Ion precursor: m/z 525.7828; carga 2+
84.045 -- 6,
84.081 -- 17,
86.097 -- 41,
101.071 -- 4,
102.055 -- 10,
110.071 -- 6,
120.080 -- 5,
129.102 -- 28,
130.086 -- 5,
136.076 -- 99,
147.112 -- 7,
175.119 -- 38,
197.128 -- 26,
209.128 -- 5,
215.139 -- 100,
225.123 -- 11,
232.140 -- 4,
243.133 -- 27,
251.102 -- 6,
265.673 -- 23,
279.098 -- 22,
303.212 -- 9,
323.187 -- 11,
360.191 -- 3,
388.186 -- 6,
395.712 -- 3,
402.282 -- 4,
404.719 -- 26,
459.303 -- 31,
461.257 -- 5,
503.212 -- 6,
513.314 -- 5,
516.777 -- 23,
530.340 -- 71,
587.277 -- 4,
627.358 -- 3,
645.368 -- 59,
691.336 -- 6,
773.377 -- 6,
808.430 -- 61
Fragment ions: [(84.045, "Imm-E-18"), (84.081, "Imm-K-17"), (86.097, "Imm-L/I"), (102.055, "a1"), (136.076, "Imm-Y"), (175.119, "y1"), (215.139, "a2"), (225.123, "b2-18"), (243.133, "b2"), (251.102, "int. YD-28"), (265.673, "y5^2"), (279.098, "int. YD"), (303.212, "y2"), (323.187, "y6^2"), (388.186, "b3-18"), (395.712, "y7-18^2"), (402.282, "y3"), (404.719, "y7^2"), (459.303, "y4"), (461.257, "y8^2"), (503.212, "b4-18"), (513.314, "y5-17"), (516.777, "prec-18^2"), (530.340, "y5"), (627.358, "y6-18"), (645.368, "y6"), (808.430, "y7")]
Leading candidate: ELYDAGVKR
Probability: 99%
PTMs: none
Mass error: +0.5 ppm
Share of listed intensity explained: 87%
Source protein: Annexin A2 (Anxa2, Q07936)
Location: 197-205
Organism: Rattus norvegicus
Precursor neutral mass: 1049.551 Da

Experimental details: The sample was prepared from Rattus norvegicus. Study of how hyperglycemia affects heart sensitivity to ischemia-reperfusion. Isolated rat hearts were perfused ex vivo with normoglycemic or hyperglycemic Krebs-Henseleit buffer and submitted to ischemia-reperfusion, and cardiac mitochondria were analysed by label-free shotgun proteomics. Sample details: material: cardiac mitochondria; treatment: ex vivo ischemia-reperfusion; medium: hyperglycemic Krebs-Henseleit buffer. The enzyme used for digestion was trypsin. Source instrument: Q Exactive HF.